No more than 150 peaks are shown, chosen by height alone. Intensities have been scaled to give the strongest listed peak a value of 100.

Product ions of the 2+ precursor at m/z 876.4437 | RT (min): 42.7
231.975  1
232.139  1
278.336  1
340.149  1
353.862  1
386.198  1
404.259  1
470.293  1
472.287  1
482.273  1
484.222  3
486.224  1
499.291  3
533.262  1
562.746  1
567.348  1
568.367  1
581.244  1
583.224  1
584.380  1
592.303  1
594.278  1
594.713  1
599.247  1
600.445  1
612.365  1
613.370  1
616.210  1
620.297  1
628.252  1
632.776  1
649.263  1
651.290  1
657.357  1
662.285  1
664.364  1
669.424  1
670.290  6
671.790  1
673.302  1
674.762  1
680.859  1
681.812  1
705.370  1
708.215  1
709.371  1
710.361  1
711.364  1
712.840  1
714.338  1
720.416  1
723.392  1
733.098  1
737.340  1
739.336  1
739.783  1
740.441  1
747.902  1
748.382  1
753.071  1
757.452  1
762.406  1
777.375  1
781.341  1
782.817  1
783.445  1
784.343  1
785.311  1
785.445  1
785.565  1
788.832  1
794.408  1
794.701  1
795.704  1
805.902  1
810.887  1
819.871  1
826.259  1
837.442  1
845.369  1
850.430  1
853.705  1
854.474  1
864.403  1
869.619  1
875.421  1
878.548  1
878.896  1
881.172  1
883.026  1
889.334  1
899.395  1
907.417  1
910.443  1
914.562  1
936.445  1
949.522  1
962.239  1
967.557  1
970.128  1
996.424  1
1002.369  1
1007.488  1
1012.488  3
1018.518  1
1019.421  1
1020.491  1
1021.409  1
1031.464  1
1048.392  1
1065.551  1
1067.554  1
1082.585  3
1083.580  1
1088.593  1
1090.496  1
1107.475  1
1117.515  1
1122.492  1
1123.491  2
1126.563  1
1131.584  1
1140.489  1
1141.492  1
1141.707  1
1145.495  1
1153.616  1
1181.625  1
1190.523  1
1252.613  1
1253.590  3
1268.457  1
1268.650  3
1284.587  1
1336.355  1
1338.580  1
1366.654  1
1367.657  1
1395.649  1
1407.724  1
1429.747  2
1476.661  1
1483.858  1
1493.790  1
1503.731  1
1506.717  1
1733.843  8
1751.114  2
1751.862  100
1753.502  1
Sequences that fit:
1. AADKLIQNLDAN[+0.9840]HDGR: 0.90
Modifications: deamidation on N12 | Theoretical neutral mass: 1750.8598 Da | Share of listed intensity explained: 67% | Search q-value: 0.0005 | Taxon: Homo sapiens
Fragment assignments: 232.14 = y2, 386.20 = b4, 484.22 = y4, 499.29 = b5, 581.24 = y5-H2O, 599.25 = y5, 612.37 = b6, 613.37 = b6 isotope, 670.29 = y6, 723.39 = b7-NH3, 740.44 = b7, 785.31 = y7, 837.44 = b8-NH3, 854.47 = b8, 967.56 = b9, 1065.55 = b10-NH3, 1082.59 = b10, 1083.58 = b10 isotope, 1122.49 = y10-H2O, 1123.49 = y10-NH3, 1140.49 = y10, 1141.49 = y10 isotope, 1153.62 = b11, 1253.59 = y11, 1268.65 = b12, 1366.65 = y12, 1367.66 = y12 isotope, 1503.73 = b14-NH3, 1751.86 = precursor

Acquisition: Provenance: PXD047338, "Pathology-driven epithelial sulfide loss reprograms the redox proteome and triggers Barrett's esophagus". Sample source (organism): Homo sapiens. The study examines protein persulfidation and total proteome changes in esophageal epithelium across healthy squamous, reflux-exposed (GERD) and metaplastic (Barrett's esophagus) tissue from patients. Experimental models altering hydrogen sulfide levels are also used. Sample conditions: material: esophageal biopsy. Digested with trypsin. The data come from timsTOF Pro 2.